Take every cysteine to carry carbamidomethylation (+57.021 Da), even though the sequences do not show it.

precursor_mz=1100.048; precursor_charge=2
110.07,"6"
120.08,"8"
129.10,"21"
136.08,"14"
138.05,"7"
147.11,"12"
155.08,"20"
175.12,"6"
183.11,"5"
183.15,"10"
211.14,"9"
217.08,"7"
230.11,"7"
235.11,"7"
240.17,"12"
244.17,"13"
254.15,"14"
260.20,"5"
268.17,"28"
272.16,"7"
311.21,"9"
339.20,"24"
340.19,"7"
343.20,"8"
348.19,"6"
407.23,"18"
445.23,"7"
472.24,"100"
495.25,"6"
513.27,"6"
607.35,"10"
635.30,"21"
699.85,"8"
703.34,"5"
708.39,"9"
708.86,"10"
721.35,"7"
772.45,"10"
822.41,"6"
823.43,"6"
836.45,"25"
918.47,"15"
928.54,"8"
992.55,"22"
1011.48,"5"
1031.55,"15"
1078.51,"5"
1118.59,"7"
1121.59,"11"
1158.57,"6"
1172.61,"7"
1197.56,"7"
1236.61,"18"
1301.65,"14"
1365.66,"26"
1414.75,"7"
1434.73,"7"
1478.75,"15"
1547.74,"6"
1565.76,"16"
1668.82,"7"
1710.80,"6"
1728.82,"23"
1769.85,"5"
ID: LSAASTW[Trp->Kynurenin]LEDEGVGATTVM[Oxidation]LK
Probability: 0.90
Modifications: oxidation to kynurenine on W7 and oxidation on M19 | Calculated mass: 2198.0777 Da | Cleavages seen: 15 of 20 | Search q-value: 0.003 | Taxon: Homo sapiens | Measured neutral mass: 2198.081 Da | Order taken from the database: L1-A3, G12-V13, G14-A15, T17-V18
Fragment matches: 129.10: y1-H2O, 147.11: y1, 183.11: b2-H2O, 230.11: internal SAA, 244.17: a3, 254.15: b3-H2O, 260.20: y2, 272.16: b3, 343.20: b4, 407.23: y3, 513.27: b6-H2O, 607.35: y5, 703.34: b7-H2O, 708.39: y6, 721.35: b7, 772.45: y8-CH4SO, 836.45: y8, 928.54: y10-CH4SO, 992.55: y10, 1078.51: b10, 1121.59: y11, 1172.61: y12-CH4SO, 1236.61: y12, 1301.65: y13-CH4SO, 1365.66: y13, 1478.75: y14, 1668.82: y15, 1769.85: y16

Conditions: The sample is from Homo sapiens. Experimental condition: material: right atrium biopsy; clinical group: mitral valve regurgitation; fraction: 8. Proteins were digested with trypsin. Instrument used: Q Exactive. Fragmentation used: HCD.